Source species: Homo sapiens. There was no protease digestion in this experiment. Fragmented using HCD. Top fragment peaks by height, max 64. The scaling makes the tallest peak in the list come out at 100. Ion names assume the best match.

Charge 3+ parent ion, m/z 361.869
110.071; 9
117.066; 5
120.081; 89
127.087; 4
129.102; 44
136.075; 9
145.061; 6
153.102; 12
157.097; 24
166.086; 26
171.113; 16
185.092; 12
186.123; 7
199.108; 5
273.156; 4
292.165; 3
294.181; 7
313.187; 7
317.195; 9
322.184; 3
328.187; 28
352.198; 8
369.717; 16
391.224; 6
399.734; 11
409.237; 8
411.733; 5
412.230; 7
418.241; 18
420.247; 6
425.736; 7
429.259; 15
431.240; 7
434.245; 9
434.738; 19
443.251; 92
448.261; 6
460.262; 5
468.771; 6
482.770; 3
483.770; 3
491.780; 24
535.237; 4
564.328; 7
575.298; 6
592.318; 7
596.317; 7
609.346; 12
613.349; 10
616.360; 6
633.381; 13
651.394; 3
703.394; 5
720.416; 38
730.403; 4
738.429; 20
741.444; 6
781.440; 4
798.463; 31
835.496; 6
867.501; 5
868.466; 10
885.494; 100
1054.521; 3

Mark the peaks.
166.09 is y1, 294.18 is y2, 613.35 is y4, 741.44 is y5, 798.46 is y6, 399.73 is y6(2+), 885.49 is y7, 443.25 is y7(2+), 491.78 is y8(2+), 328.19 is y8(3+), 199.11 is b2, 596.32 is y4-NH3, 781.44 is y6-NH3, 391.22 is y6-NH3(2+), 868.47 is y7-NH3, 434.25 is y7-H2O(2+), 434.74 is y7-NH3(2+), 482.77 is y8-H2O(2+), 609.35 is b6-H2O, 171.11 is a2, 117.07 is int(SG-CO), 145.06 is int(SG), 157.10 is int(PS-CO), 185.09 is int(PS), 186.12 is int(GK), 273.16 is int(SGK), 292.17 is int(YK), 429.26 is int(SGKR), 120.08 is Imm-F, 136.08 is Imm-Y

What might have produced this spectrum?
TPSGKRYKF, near certain, 99%